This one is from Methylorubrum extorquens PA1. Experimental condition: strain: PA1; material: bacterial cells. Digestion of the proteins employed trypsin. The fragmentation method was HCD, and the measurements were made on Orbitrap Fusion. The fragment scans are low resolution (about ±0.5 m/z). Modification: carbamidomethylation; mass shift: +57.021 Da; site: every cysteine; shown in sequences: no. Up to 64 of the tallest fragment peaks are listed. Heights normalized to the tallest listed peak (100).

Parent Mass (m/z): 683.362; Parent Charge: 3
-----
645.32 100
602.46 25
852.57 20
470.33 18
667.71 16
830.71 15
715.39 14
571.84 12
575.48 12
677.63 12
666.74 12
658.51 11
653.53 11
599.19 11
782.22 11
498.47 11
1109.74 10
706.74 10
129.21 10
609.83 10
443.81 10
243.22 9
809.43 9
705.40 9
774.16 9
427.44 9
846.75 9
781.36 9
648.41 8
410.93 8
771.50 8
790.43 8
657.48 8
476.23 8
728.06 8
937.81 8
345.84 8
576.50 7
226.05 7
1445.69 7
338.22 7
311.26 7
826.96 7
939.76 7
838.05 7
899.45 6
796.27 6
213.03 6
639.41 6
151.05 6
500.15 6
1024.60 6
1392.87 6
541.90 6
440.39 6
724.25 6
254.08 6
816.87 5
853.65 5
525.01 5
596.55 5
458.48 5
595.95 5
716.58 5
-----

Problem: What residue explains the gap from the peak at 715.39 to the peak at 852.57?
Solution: The difference is 137.18, which corresponds to histidine (H), residue mass 137.06.

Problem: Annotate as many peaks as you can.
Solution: 602.46 [y5] | 715.39 [y6 +L] | 852.57 [y7 +H] | 939.76 [y8 +S] | 470.33 [y8^2] | 575.48 [y10^2 +PI] | 796.27 [y15^2] | 645.32 [y17^3 +WR] | 771.50 [b6] | 899.45 [b8 +AG] | 1109.74 [b10 +PI] | 599.19 [b11^2 +S] | 667.71 [b12^2 +H] | 724.25 [b13^2 +L] | 838.05 [b15^2 +VE] | 937.81 [b17^2 +QA] | 440.39 [b3-H2O] | 658.51 [b5 or b12-H2O^2] | 677.63 [precursor-H2O^3] | 716.58 [y6+i] | 853.65 [y7+i]

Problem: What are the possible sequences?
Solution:
1. DWREALAGPISHLVEQAR	99%

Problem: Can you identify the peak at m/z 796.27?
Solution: m/z 796.27, ion y15^2, the last 15 residues (EALAGPISHLVEQAR), charge 2+.

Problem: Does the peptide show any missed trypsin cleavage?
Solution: Yes: after R3 (1 in all).